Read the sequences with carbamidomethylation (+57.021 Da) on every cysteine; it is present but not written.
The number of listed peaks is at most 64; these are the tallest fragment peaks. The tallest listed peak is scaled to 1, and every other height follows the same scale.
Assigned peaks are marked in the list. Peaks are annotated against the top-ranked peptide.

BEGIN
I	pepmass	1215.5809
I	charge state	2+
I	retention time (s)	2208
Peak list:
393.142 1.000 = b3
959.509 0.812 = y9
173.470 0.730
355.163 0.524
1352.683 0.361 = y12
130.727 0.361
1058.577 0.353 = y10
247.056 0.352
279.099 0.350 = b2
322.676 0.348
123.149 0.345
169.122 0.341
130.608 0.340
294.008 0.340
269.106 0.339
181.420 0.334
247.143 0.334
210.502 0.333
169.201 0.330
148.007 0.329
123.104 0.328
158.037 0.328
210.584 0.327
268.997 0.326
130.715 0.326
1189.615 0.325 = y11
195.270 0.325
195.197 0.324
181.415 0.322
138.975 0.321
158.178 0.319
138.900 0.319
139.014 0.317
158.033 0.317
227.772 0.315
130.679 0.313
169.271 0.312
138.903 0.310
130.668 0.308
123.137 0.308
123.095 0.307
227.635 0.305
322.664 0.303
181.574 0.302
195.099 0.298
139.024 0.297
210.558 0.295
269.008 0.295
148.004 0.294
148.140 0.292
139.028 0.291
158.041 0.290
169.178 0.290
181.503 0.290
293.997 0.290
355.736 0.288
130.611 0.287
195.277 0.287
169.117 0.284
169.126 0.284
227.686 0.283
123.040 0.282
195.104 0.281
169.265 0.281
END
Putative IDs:
  YDNLPEQAFYMVGGIEEVVEK | 90%
Modified residues: none | Elemental formula: C110H164N24O36S | Intensity explained: 15% | Bond coverage: 6 of 20 | From protein: ATP synthase subunit beta (atpD, Q1Q3H0) | Protein's organism: Kuenenia stuttgartiensis | Measured neutral mass: 2429.147 Da | Residues the ladder does not order: Y1-D2, L4-F9, G13-K21

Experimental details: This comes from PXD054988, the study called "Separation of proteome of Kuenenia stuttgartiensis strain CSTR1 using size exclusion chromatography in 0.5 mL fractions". Sample source (organism): Candidatus Kuenenia stuttgartensis. Sample conditions: run type: fraction series; strain: CSTR1; material: cell extract; extract: size exclusion fraction F4 (0.5 mL); fraction: F4. Enzymatic digestion was performed using trypsin. Instrument used: Orbitrap Fusion. Fragmentation used: HCD.